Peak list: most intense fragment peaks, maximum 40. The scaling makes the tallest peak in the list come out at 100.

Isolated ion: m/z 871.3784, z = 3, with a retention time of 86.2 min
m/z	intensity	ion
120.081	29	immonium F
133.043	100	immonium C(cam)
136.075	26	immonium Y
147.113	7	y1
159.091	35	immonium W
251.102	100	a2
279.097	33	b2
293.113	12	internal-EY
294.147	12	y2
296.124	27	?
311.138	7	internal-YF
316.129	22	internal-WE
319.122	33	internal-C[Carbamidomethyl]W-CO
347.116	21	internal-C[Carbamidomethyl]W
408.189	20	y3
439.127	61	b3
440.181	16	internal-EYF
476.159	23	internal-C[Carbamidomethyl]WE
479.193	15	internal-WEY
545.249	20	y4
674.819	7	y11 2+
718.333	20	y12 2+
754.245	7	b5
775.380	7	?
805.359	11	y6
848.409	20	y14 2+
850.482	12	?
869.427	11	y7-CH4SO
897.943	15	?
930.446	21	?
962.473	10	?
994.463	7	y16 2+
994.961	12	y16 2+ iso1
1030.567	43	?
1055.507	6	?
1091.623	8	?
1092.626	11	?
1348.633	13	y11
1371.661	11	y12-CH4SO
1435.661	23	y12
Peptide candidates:
1. DYC[Carbamidomethyl]WEYFLSSNTLQM[Oxidation]LHNM[Oxidation]K, probability 99%
Chemical formula: C115H166N28O36S3; Mass error: -1.8 ppm; Cleavages seen: 12 of 19; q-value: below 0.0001; Protein match: ATP-dependent DNA/RNA helicase DHX36 (Dhx36, Q8VHK9); Protein positions: 772-791; Protein's organism: Mus musculus; Precursor neutral mass: 2611.113 Da; Order not fixed by the main ion series: D1-Y2, F7-L8, S10-Q14, M15-L16

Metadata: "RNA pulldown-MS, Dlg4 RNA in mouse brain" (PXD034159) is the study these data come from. Taxon: Mus musculus. Recorded for this sample: material: brain lysate; extract: RNA pulldown eluate (biotin elution). The digestion used trypsin. Acquisition instrument: Q Exactive HF.